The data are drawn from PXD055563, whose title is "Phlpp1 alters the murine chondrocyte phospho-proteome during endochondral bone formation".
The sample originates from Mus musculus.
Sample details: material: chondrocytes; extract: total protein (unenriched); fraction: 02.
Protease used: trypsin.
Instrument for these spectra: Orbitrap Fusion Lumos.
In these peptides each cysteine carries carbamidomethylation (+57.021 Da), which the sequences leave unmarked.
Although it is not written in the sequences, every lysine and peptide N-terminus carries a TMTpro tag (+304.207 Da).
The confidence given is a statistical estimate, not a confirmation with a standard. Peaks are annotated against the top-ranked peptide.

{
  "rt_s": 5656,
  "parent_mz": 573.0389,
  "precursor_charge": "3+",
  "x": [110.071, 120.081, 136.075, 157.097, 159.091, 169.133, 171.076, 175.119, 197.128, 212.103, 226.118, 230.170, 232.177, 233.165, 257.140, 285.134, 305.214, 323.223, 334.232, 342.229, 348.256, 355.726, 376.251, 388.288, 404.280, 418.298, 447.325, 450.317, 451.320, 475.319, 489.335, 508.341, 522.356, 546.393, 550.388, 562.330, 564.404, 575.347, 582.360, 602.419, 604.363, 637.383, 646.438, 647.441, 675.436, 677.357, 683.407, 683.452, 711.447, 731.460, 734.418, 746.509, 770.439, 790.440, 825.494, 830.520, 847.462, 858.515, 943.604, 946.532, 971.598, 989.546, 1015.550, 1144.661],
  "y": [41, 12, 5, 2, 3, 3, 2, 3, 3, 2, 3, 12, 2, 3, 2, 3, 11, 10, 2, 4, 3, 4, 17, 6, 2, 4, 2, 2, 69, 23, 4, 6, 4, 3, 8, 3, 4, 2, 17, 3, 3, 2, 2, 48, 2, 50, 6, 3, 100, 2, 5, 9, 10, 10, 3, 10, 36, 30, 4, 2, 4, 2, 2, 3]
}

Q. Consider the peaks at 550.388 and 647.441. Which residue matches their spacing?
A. Spacing 97.053 -> proline (P), residue mass 97.053.

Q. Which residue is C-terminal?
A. That is lysine (K).

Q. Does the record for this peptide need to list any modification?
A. No modifications to list.

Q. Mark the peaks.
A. 451.320 [y1], 550.388 [y2], 647.441 [y3], 746.509 [y4], 376.251 [b1], 475.319 [b2], 711.447 [b4], 858.515 [b5], 971.598 [b6], 348.256 [a1], 447.325 [a2], 546.393 [a3], 683.452 [a4], 830.520 [a5], 943.604 [a6], 169.133 [internal-VP-CO], 197.128 [internal-VP], 257.140 [internal-HF-CO], 285.134 [internal-HF], 110.071 [immonium H], 120.081 [immonium F], 305.214 [cleaved tag]

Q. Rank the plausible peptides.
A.
* AVVHFIVPVK	99%
Probably co-isolated: AWDIGVSTMK [z=3] - 562.330 [b2], 582.360 [y2], 677.357 [b3], 683.407 [y3], 770.439 [y4], 790.440 [b4], 847.462 [b5], 946.532 [b6]